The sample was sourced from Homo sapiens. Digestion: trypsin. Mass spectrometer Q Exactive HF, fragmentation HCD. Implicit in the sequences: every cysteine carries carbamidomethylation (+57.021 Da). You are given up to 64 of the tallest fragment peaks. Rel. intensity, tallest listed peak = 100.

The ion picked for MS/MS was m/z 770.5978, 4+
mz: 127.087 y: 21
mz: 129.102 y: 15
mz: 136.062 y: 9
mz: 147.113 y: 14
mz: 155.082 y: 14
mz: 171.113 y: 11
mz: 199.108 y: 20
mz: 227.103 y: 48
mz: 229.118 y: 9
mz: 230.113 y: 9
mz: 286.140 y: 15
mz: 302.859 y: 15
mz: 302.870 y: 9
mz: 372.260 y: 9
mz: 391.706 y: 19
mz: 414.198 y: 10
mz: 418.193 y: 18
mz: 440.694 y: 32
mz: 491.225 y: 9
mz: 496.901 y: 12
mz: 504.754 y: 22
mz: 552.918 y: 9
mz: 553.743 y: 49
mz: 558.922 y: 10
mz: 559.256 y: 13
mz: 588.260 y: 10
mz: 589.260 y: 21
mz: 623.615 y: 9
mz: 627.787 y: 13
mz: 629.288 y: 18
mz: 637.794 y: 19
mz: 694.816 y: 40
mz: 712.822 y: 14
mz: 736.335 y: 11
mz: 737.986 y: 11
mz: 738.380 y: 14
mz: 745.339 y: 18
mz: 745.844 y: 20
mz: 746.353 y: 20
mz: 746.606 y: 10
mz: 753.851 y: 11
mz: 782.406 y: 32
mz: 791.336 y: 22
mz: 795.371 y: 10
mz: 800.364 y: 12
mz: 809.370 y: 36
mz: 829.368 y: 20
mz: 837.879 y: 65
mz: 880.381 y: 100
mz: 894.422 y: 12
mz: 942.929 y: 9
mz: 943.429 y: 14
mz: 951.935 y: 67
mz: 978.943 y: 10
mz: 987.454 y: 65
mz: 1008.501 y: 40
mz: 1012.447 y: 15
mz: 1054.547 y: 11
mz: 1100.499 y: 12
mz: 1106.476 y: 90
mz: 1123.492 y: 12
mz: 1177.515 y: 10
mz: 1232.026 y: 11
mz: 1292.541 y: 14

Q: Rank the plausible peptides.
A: GPPDHEEHLYVNTQGLDAPEPEDS[+79.9663]PKK
Chance of being right: 99%

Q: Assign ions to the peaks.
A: 127.087 [a2], 129.102 [y1-H2O], 147.113 [y1], 155.082 [b2], 171.113 [int GL], 199.108 [int PE-CO], 227.103 [int PE], 229.118 [int LD], 230.113 [int TQ], 286.140 [int GLD], 372.260 [y3], 391.706 [y7-H3PO4++], 414.198 [int QGLD], 440.694 [y7++], 504.754 [y9-H3PO4++], 553.743 [y9++], 558.922 [b15+++], 559.256 [b15+++ isotope], 588.260 [b10++], 589.260 [y10++], 637.794 [b11++], 694.816 [b12++], 736.335 [b13-H2O++], 745.339 [b13++], 745.844 [b13++ isotope], 782.406 [y7-H3PO4], 800.364 [b14-H2O++], 809.370 [b14++], 829.368 [b15-NH3++], 837.879 [b15++], 880.381 [y7], 894.422 [b16++], 942.929 [b17-H2O++], 943.429 [b17-H2O++ isotope], 951.935 [b17++], 978.943 [b18-NH3++], 987.454 [b18++], 1008.501 [y9-H3PO4], 1012.447 [b9], 1100.499 [b20++], 1106.476 [y9], 1177.515 [y10], 1292.541 [y11]

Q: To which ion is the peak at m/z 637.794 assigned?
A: The peak at m/z 637.794 is the ion b11++, which here means the first 11 residues (GPPDHEEHLYV), charge 2+.